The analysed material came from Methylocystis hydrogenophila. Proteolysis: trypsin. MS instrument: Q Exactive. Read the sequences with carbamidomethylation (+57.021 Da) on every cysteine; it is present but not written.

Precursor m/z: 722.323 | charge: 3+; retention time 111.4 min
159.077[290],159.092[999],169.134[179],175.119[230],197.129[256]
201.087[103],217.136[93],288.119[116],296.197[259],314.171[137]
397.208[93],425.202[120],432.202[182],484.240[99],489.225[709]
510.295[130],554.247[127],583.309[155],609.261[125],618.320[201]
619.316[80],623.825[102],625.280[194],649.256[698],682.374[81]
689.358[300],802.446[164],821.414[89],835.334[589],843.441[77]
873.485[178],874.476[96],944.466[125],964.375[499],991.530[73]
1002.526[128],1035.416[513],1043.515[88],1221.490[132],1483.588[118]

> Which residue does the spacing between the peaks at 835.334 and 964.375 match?
The two peaks differ by 129.041; this matches glutamate (E), residue mass 129.043.

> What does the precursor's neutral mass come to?
It comes to 2163.947 Da, via (m/z − 1.00728) × 3.

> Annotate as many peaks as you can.
mz,ion
175.12,y1 +R
432.20,y3 +PC
489.23,y4 +G
649.26,y5 +C
835.33,y6 +W
964.38,y7 +E
1035.42,y8 +A
1221.49,y9 +W
1483.59,y11 +DF
159.08,b2 +SA
288.12,b3 +E
484.24,b5 +PV
583.31,b6 +V
682.37,b7 +V
944.47,b9 +DF
169.13,internal PV-CO
197.13,internal PV
201.09,internal AE
296.20,internal PVV
314.17,internal VVD
397.21,internal AEPV
510.30,internal PVVVD
159.09,Imm-W

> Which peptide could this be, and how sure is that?
SAEPVVVDFWAEWCGPCR
Match confidence: very strong, 99%

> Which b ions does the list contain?
b2, b3, b5, b6, b7 and b9.